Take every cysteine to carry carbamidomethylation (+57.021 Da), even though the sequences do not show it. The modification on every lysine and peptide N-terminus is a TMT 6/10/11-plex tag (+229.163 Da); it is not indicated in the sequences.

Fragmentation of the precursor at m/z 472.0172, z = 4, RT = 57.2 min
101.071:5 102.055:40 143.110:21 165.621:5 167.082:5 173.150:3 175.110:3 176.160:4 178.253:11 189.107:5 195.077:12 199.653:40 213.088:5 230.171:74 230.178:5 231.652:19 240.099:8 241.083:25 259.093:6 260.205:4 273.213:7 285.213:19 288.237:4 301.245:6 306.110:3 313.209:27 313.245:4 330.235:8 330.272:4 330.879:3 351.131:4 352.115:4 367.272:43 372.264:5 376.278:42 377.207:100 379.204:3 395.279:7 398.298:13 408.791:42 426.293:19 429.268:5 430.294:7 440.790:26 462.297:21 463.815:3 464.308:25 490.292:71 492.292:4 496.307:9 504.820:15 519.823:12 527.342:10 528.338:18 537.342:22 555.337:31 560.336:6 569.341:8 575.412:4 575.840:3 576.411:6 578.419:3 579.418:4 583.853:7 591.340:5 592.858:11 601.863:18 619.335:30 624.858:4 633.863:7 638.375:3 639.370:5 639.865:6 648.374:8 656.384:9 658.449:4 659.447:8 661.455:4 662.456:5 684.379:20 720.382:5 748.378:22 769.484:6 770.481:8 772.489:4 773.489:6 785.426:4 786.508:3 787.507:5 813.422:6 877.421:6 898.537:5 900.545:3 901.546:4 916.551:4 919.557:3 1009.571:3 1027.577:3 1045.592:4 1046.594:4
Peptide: M[Oxidation]IEEEQM[Oxidation]KK (0.99)
PTMs: oxidation on M1 and oxidation on M7
Molecular formula: C72[13C]12H144N15[15N]3O25S2
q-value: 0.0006
Observed mass: 1884.040 Da
Residues the ladder does not order: none
Interpreted peaks: 377.207 = b1 | 230.171 = tag ion | 490.292 = b2 | 367.272 = y2++ | 408.791 = y3-CH4SO++ | 376.278 = y1 | 102.055 = immonium E | 555.337 = b3-CH4SO | 619.335 = b3 | 440.790 = y3++ | 748.378 = b4 | 537.342 = y5-CH4SO++ | 462.297 = a2 | 684.379 = b4-CH4SO | 426.293 = b2-CH4SO | 601.863 = y6-CH4SO++ | 504.820 = y4++ | 496.307 = y4-NH3++ | 569.341 = y5++ | 633.863 = y6++ | 813.422 = b5-CH4SO | 560.336 = y5-H2O++ | 877.421 = b5 | 101.071 = immonium Q | 591.340 = a3 | 720.382 = a4 | 624.858 = y6-H2O++

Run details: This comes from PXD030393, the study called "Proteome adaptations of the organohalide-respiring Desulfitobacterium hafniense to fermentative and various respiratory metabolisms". Species of origin: Desulfitobacterium hafniense DCB-2. Experimental condition: strain: DCB-2; material: cells; extract: OFF-Gel peptide fraction; fraction: 03. enzyme=trypsin. These are HCD spectra acquired on Orbitrap Fusion Lumos.